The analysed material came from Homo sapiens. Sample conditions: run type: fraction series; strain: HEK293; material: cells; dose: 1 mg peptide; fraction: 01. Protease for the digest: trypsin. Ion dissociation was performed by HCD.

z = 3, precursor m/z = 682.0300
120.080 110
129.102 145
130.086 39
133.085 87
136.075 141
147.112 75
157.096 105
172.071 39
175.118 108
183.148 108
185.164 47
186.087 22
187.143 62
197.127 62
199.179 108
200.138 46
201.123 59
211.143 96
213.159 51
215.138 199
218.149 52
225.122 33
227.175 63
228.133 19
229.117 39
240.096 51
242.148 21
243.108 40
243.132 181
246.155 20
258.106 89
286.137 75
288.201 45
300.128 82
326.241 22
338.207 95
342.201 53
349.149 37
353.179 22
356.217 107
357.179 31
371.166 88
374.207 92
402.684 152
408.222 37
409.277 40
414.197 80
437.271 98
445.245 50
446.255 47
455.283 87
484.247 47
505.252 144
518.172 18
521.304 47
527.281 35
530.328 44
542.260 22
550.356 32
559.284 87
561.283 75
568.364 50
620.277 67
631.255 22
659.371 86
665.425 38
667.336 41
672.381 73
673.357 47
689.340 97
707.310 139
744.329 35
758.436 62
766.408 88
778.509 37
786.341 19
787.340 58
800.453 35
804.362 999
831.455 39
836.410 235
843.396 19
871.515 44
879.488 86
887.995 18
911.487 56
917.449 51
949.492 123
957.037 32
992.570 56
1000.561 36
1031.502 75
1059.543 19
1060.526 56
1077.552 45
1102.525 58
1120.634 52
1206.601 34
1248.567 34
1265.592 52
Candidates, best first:
- ELLVLPIYANLPSDMQAR via the M+1 peak - 90%
PTMs: none
Elemental formula: C92H151N23O27S
Calculated mass: 2042.0870 Da
Intensity explained: 53%
Bond coverage: 16 of 17
Protein: Pre-mRNA-splicing factor ATP-dependent RNA helicase DHX16 (DHX16, O60231)
Position in protein: 641-658
Protein's organism: Homo sapiens
Order taken from the database: E1-L2
Fragment ions:
y1: 175.12
y2: 246.16
y3: 374.21
y4: 505.25
y5: 620.28
y6: 707.31
y7: 804.36
y7^2: 402.68
y8: 917.45
y9: 1031.50
y10: 1102.53
y11: 1265.59
b2: 243.13
b3: 356.22
b4: 455.28
b5: 568.36
b6: 665.43
b7: 778.51
y7-18: 786.34
y7-17: 787.34
y11-17: 1248.57
b2-18: 225.12
b3-18: 338.21
b4-18: 437.27
b5-18: 550.36
a2: 215.14
int(LP-28): 183.15
int(LV-28): 185.16
int(AN): 186.09
int(LL-28): 199.18
int(NL-28): 200.14
int(LP): 211.14
int(LV): 213.16
int(LL): 227.18
int(NL): 228.13
int(LLV): 326.24
int(YAN): 349.15
int(PIYA): 445.25
int(PIYAN): 559.28
immonium Y: 136.08